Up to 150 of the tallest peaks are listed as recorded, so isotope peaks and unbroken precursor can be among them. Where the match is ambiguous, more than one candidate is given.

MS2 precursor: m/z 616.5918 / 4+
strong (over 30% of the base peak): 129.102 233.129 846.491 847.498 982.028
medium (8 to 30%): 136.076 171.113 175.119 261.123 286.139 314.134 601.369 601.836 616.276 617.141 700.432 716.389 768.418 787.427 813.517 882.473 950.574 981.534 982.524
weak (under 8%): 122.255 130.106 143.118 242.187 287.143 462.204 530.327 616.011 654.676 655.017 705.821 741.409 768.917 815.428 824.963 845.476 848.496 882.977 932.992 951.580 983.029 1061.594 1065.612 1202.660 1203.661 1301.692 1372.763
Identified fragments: y1 +R (175.119), y4 +LIE (530.327), y5 +A (601.369), y6 +V (700.432), y7 +L (813.517), y8 +H (950.574), y9 +D (1065.612), y10 +H (1202.660), y10²⁺ (601.836), y12 +AV (1372.763), y13²⁺ +Y (768.418), y14²⁺ +I (824.963), y16²⁺ +TD (932.992), y17²⁺ +P (981.534), y17³⁺ (654.676), b2 +LK (242.187), b7 (815.428), b15²⁺ (882.473), int AV-CO (143.118), int AV (171.113), int PY-CO (233.129), int PY (261.123), int PTD (314.134), imm(Y) (136.076), y13²⁺ isotope (768.917), b15²⁺ isotope (882.977), y8 isotope (951.580), y17²⁺ isotope (982.028), y17²⁺ 2nd isotope (982.524), y17²⁺ 3rd isotope (983.029), y10 isotope (1203.661)
Possible peptides:
1. LKPYPTDIYAVHDHLVALIER (0.99)
Modifications: none; Calculated monoisotopic mass: 2462.3322 Da; Precursor mass error: +2.4 ppm; Share of listed intensity explained: 57%; Backbone bonds with an ion: 14 of 20; Species: Brucella abortus; Measured neutral mass: 2462.338 Da; Order not shown by the fragments: L1-K2, P3-Y4, T6-D7, A10-V11, L18-E20

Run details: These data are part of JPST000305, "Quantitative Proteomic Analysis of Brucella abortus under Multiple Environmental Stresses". Species of origin: Brucella abortus. Experimental condition: strain: 104-M; material: cells. Digestion enzyme: trypsin. Run on Q Exactive.